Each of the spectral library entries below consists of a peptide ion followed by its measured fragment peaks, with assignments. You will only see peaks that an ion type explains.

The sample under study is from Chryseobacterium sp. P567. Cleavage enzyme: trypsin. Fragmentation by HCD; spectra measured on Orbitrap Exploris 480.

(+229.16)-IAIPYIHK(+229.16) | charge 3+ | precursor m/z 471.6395
110.071 = 31 "imm H"
136.076 = 1 "imm Y"
230.170 = 23 "whole tag"
233.128 = 6 "internal-PY-CO"
251.150 = 1 "internal-IH"
257.171 = 43 "y(2)++"
261.123 = 5 "internal-PY"
313.713 = 5 "y(3)++"
315.259 = 4 "a(1)+"
343.254 = 10 "b(1)+"
376.275 = 49 "y(1)+"
386.296 = 2 "a(2)+"
414.291 = 40 "b(2)+"
443.771 = 4 "y(5)++"
495.324 = 2 "y(2)-H2O+"
499.380 = 7 "a(3)+"
513.334 = 61 "y(2)+"
527.375 = 100 "b(3)+"
624.428 = 4 "b(4)+"
626.418 = 14 "y(3)+"
759.495 = 9 "a(5)+"
787.490 = 28 "b(5)+"
789.481 = 5 "y(4)+"
872.581 = 2 "a(6)+"
886.533 = 5 "y(5)+"
900.575 = 4 "b(6)+"
Match confidence: firm

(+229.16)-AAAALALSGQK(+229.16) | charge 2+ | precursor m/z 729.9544
230.170 = 100 "whole tag"
273.212 = 12 "a(1)+"
301.207 = 27 "b(1)+"
344.249 = 7 "a(2)+"
372.244 = 22 "b(2)+"
376.276 = 39 "y(1)+"
415.286 = 6 "a(3)+"
443.282 = 32 "b(3)+"
486.323 = 5 "y(2)-H2O+"
504.336 = 6 "y(2)+"
514.318 = 37 "b(4)+"
561.356 = 20 "y(3)+"
627.401 = 29 "b(5)+"
648.388 = 34 "y(4)+"
698.443 = 34 "b(6)+"
720.955 = 6 "p-H2O++"
721.448 = 16 "p-NH3++"
761.471 = 26 "y(5)+"
811.521 = 17 "b(7)+"
832.507 = 29 "y(6)+"
898.556 = 9 "b(8)+"
945.592 = 18 "y(7)+"
1016.629 = 17 "y(8)+"
1087.667 = 13 "y(9)+"
1158.707 = 14 "y(10)+"
Match confidence: firm

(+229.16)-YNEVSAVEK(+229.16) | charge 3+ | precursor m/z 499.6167
143.118 = 10 "internal-AV-CO"
159.076 = 5 "internal-SA"
169.097 = 3 "internal-VS-H2O"
171.113 = 2 "internal-AV"
187.108 = 1 "internal-VS"
201.123 = 5 "internal-EV-CO"
229.118 = 3 "internal-EV"
230.170 = 21 "whole tag"
244.157 = 5 "y(2)-H2O++"
258.145 = 2 "internal-VSA"
302.697 = 3 "y(3)++"
365.238 = 2 "a(1)+"
376.276 = 53 "y(1)+"
393.233 = 10 "b(1)+"
479.281 = 3 "a(2)+"
487.308 = 10 "y(2)-H2O+"
505.318 = 99 "y(2)+"
507.276 = 31 "b(2)+"
586.375 = 1 "y(3)-H2O+"
604.386 = 33 "y(3)+"
608.324 = 24 "a(3)+"
619.292 = 1 "b(3)-NH3+"
636.318 = 100 "b(3)+"
675.423 = 13 "y(4)+"
707.392 = 6 "a(4)+"
735.387 = 20 "b(4)+"
744.446 = 3 "y(5)-H2O+"
762.455 = 25 "y(5)+"
794.424 = 3 "a(5)+"
804.407 = 31 "b(5)-H2O+"
822.418 = 27 "b(5)+"
865.458 = 6 "a(6)+"
875.445 = 8 "b(6)-H2O+"
893.455 = 19 "b(6)+"
Match confidence: firm

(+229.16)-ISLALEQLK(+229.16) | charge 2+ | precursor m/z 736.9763
201.123 = 2 "internal-SL"
230.170 = 100 "whole tag"
272.160 = 3 "internal-SLA"
315.259 = 36 "a(1)+"
343.254 = 49 "b(1)+"
371.192 = 2 "internal-LEQ"
376.276 = 49 "y(1)+"
385.245 = 2 "internal-SLAL"
402.291 = 4 "a(2)+"
412.276 = 3 "b(2)-H2O+"
430.286 = 38 "b(2)+"
489.360 = 26 "y(2)+"
515.375 = 12 "a(3)+"
525.361 = 6 "b(3)-H2O+"
543.370 = 34 "b(3)+"
586.411 = 4 "a(4)+"
599.406 = 2 "y(3)-H2O+"
600.392 = 6 "y(3)-NH3+"
614.407 = 53 "b(4)+"
617.418 = 31 "y(3)+"
699.496 = 4 "a(5)+"
727.491 = 31 "b(5)+"
727.972 = 14 "p-H2O++"
728.460 = 14 "p-NH3++"
746.461 = 33 "y(4)+"
828.541 = 4 "a(6)+"
856.533 = 34 "b(6)+"
859.544 = 30 "y(5)+"
930.581 = 35 "y(6)+"
956.597 = 5 "a(7)+"
984.592 = 33 "b(7)+"
1043.664 = 16 "y(7)+"
1069.678 = 2 "a(8)+"
1097.675 = 19 "b(8)+"
1112.685 = 3 "y(8)-H2O+"
1130.698 = 55 "y(8)+"
Match confidence: firm

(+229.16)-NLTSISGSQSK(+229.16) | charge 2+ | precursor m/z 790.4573
230.170 = 100 "whole tag"
316.219 = 15 "a(1)+"
344.214 = 73 "b(1)+"
376.276 = 31 "y(1)+"
429.303 = 28 "a(2)+"
457.298 = 52 "b(2)+"
463.308 = 30 "y(2)+"
530.350 = 7 "a(3)+"
540.337 = 4 "b(3)-H2O+"
558.345 = 43 "b(3)+"
591.367 = 16 "y(3)+"
617.382 = 6 "a(4)+"
627.368 = 14 "b(4)-H2O+"
645.377 = 51 "b(4)+"
678.399 = 15 "y(4)+"
730.465 = 14 "a(5)+"
735.420 = 38 "y(5)+"
740.451 = 13 "b(5)-H2O+"
758.462 = 33 "b(5)+"
781.452 = 39 "p-H2O++"
781.945 = 60 "p-NH3++"
804.442 = 6 "y(6)-H2O+"
817.500 = 3 "a(6)+"
822.451 = 85 "y(6)+"
845.493 = 22 "b(6)+"
884.512 = 3 "b(7)-H2O+"
902.514 = 9 "b(7)+"
935.535 = 26 "y(7)+"
961.553 = 3 "a(8)+"
989.546 = 14 "b(8)+"
1004.553 = 3 "y(8)-H2O+"
1022.568 = 50 "y(8)+"
1099.597 = 5 "b(9)-H2O+"
1105.602 = 4 "y(9)-H2O+"
1117.607 = 14 "b(9)+"
1123.616 = 58 "y(9)+"
1204.636 = 9 "b(10)+"
1236.700 = 25 "y(10)+"
Match confidence: firm